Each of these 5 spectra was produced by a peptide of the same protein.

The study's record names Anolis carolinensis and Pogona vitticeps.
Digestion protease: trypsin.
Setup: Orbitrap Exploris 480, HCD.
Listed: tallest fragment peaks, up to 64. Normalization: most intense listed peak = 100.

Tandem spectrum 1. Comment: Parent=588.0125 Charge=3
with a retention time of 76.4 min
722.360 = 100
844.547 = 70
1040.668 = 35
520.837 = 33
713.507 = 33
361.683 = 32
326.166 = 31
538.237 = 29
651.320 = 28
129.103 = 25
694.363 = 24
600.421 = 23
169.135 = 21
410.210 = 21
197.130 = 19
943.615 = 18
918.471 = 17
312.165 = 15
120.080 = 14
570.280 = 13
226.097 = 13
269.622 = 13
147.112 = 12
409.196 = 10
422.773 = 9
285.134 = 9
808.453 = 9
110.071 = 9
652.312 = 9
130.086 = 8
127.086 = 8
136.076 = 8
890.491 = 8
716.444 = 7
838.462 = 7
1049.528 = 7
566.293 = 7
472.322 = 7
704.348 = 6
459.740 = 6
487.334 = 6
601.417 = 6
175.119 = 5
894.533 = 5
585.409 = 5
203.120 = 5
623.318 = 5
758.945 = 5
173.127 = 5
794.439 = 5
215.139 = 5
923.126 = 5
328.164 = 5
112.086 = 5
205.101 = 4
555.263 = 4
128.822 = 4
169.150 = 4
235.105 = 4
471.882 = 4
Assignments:
* 147.112 = y(1)
* 487.334 = y(4)
* 600.421 = y(5)
* 713.507 = y(6)
* 844.547 = y(7)
* 422.773 = y(7)++
* 943.615 = y(8)
* 1040.668 = y(9)
* 520.837 = y(9)++
* 409.196 = b(3)
* 205.101 = b(3)++
* 538.237 = b(4)
* 269.622 = b(4)++
* 651.320 = b(5)
* 326.166 = b(5)++
* 722.360 = b(6)
* 361.683 = b(6)++
* 410.210 = b(7)++
* 918.471 = b(8)
* 459.740 = b(8)++
* 1049.528 = b(9)
* 808.453 = b(14)++
* 129.103 = y(1)-H2O
* 130.086 = y(1)-NH3
* 704.348 = b(6)-H2O
* 694.363 = a(6)
* 890.491 = a(8)
* 169.135 = internal PV-CO
* 197.130 = internal PV
* 110.071 = imm. H
* 112.086 = imm. R-NH3
Putative peptide: RHDELAPVMLLRLAK [near certain]

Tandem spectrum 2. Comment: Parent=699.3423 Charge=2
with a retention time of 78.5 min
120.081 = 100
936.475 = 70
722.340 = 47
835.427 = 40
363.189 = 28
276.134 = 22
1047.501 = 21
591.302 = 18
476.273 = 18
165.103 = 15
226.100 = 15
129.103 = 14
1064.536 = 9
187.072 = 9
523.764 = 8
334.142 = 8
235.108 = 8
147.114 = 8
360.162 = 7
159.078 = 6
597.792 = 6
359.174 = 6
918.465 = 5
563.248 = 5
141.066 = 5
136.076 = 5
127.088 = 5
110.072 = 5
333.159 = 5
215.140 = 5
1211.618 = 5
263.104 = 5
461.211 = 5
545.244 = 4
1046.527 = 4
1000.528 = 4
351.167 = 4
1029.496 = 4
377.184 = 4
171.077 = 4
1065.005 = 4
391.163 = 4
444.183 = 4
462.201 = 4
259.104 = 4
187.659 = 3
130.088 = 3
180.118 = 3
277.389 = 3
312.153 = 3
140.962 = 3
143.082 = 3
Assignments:
* 147.114 = y(1)
* 363.189 = y(3)
* 476.273 = y(4)
* 591.302 = y(5)
* 722.340 = y(6)
* 835.427 = y(7)
* 936.475 = y(8)
* 1064.536 = y(9)
* 187.072 = b(2)
* 334.142 = b(3)
* 462.201 = b(4)
* 563.248 = b(5)
* 129.103 = y(1)-H2O
* 130.088 = y(1)-NH3
* 918.465 = y(8)-H2O
* 1046.527 = y(9)-H2O
* 1047.501 = y(9)-NH3
* 523.764 = y(9)-H2O++
* 597.792 = y(10)-NH3++
* 545.244 = b(5)-H2O
* 159.078 = a(2)
* 215.140 = internal TI
* 235.108 = internal DF-CO
* 263.104 = internal DF
* 276.134 = internal FQ
* 359.174 = internal FQT-H2O
* 360.162 = internal IMD
* 377.184 = internal FQT
* 391.163 = internal DFQ
* 461.211 = internal TIMD
* 120.081 = imm. F
Putative peptide: ADFQTIMDLSEK [near certain]

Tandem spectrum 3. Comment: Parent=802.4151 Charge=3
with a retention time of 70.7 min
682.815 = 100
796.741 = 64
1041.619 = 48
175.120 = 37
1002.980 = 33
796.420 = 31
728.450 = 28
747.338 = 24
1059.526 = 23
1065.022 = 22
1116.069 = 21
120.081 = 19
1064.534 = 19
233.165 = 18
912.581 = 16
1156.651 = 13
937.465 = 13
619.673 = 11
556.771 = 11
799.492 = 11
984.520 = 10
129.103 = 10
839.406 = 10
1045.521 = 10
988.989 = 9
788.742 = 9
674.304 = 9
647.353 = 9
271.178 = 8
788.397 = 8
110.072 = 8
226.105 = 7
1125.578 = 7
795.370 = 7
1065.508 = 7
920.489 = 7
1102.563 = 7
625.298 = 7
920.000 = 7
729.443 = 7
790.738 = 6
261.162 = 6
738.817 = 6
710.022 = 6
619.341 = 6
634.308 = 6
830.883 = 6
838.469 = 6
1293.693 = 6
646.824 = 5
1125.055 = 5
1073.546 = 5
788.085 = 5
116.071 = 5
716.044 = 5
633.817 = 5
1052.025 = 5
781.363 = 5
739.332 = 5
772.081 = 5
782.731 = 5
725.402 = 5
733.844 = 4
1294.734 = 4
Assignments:
* 175.120 = y(1)
* 728.450 = y(6)
* 799.492 = y(7)
* 912.581 = y(8)
* 1041.619 = y(9)
* 1156.651 = y(10)
* 1293.693 = y(11)
* 647.353 = y(11)++
* 725.402 = y(12)++
* 261.162 = b(2)
* 556.771 = b(8)++
* 625.298 = b(9)++
* 682.815 = b(10)++
* 747.338 = b(11)++
* 839.406 = b(13)++
* 937.465 = b(15)++
* 1002.980 = b(16)++
* 1059.526 = b(17)++
* 1116.069 = b(18)++
* 271.178 = y(2)-NH3
* 838.469 = y(14)-NH3++
* 920.000 = y(15)-NH3++
* 984.520 = y(16)-NH3++
* 1064.534 = y(17)-NH3++
* 674.304 = b(10)-NH3++
* 738.817 = b(11)-NH3++
* 795.370 = b(12)-NH3++
* 830.883 = b(13)-NH3++
* 233.165 = a(2)
* 796.420 = parent-H2O+++
* 796.741 = parent-NH3+++
* 110.072 = imm. H
* 120.081 = imm. F
Putative peptide: FLC[+57.0215]EYSRRHDELAPVMLLR [near certain]

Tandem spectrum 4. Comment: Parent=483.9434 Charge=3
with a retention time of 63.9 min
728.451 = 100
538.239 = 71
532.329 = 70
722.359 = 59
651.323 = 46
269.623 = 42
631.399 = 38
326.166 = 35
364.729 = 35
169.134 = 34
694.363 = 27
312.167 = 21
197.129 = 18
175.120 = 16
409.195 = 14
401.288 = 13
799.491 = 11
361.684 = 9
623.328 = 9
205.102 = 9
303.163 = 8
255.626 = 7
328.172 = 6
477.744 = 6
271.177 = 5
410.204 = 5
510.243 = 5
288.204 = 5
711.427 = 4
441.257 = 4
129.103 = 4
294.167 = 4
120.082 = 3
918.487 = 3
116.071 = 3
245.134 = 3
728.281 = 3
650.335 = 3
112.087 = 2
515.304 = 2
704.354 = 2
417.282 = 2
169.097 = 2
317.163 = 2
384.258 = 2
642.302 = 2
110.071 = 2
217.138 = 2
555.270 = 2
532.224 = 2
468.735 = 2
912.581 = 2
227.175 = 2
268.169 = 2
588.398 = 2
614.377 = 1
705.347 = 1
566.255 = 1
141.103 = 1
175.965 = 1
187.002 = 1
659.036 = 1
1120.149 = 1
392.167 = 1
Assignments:
* 175.120 = y(1)
* 288.204 = y(2)
* 401.288 = y(3)
* 532.329 = y(4)
* 631.399 = y(5)
* 728.451 = y(6)
* 364.729 = y(6)++
* 799.491 = y(7)
* 912.581 = y(8)
* 294.167 = b(2)
* 409.195 = b(3)
* 205.102 = b(3)++
* 538.239 = b(4)
* 269.623 = b(4)++
* 651.323 = b(5)
* 326.166 = b(5)++
* 722.359 = b(6)
* 361.684 = b(6)++
* 918.487 = b(8)
* 271.177 = y(2)-NH3
* 384.258 = y(3)-NH3
* 515.304 = y(4)-NH3
* 614.377 = y(5)-NH3
* 711.427 = y(6)-NH3
* 392.167 = b(3)-NH3
* 317.163 = b(5)-H2O++
* 704.354 = b(6)-H2O
* 510.243 = a(4)
* 623.328 = a(5)
* 694.363 = a(6)
* 141.103 = internal AP-CO
* 169.097 = internal AP
* 169.134 = internal PV-CO
* 197.129 = internal PV
* 217.138 = internal ML-CO
* 227.175 = internal LL
* 245.134 = internal ML
* 328.172 = internal PVM
* 441.257 = internal PVML
* 110.071 = imm. H
* 112.087 = imm. R-NH3
Putative peptide: RHDELAPVMLLR [near certain]

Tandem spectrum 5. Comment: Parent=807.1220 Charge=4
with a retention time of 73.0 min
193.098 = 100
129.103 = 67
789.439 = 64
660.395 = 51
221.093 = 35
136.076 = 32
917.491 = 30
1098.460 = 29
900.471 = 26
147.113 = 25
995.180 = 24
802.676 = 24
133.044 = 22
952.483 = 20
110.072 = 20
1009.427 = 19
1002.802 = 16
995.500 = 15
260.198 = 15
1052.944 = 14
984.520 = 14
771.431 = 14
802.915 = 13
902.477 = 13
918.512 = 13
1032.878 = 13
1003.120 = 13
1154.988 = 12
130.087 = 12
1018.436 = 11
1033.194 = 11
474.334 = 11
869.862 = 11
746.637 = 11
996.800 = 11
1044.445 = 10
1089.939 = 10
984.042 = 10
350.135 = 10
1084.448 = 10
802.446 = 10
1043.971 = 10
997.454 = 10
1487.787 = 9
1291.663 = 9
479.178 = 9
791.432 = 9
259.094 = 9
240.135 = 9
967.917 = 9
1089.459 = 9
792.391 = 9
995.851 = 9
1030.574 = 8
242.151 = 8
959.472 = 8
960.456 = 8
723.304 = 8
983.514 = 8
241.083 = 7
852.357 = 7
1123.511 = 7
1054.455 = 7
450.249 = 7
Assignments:
* 147.113 = y(1)
* 260.198 = y(2)
* 474.334 = y(4)
* 660.395 = y(6)
* 789.439 = y(7)
* 917.491 = y(8)
* 1030.574 = y(9)
* 1291.663 = y(11)
* 1487.787 = y(13)
* 1123.511 = y(19)++
* 221.093 = b(2)
* 350.135 = b(3)
* 479.178 = b(4)
* 723.304 = b(6)
* 852.357 = b(7)
* 869.862 = b(14)++
* 967.917 = b(16)++
* 1018.436 = b(17)++
* 1098.460 = b(18)++
* 1154.988 = b(19)++
* 129.103 = y(1)-H2O
* 130.087 = y(1)-NH3
* 771.431 = y(7)-H2O
* 900.471 = y(8)-NH3
* 450.249 = y(8)-H2O++
* 1009.427 = b(17)-H2O++
* 1089.459 = b(18)-H2O++
* 1089.939 = b(18)-NH3++
* 193.098 = a(2)
* 241.083 = internal EE-H2O
* 242.151 = internal LQ
* 259.094 = internal EE
* 110.072 = imm. H
* 133.044 = imm. C(cam)
* 136.076 = imm. Y
Putative peptide: GYEEMLEKC[+57.0215]C[+57.0215]ATEHPVTC[+57.0215]LQEGETLLK [near certain]

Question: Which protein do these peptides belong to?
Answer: Alpha-fetoprotein-like (LOC110089918, A0A6J0V7Y0, Pogona vitticeps).

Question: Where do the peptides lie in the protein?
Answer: ADFQTIMDLSEK (253-264), FLCEYSRRHDELAPVMLLR (357-375), RHDELAPVMLLR (364-375), RHDELAPVMLLRLAK (364-378), GYEEMLEKCCATEHPVTCLQEGETLLK (379-405).

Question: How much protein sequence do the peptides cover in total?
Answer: They cover 61 of 613 residues (10%).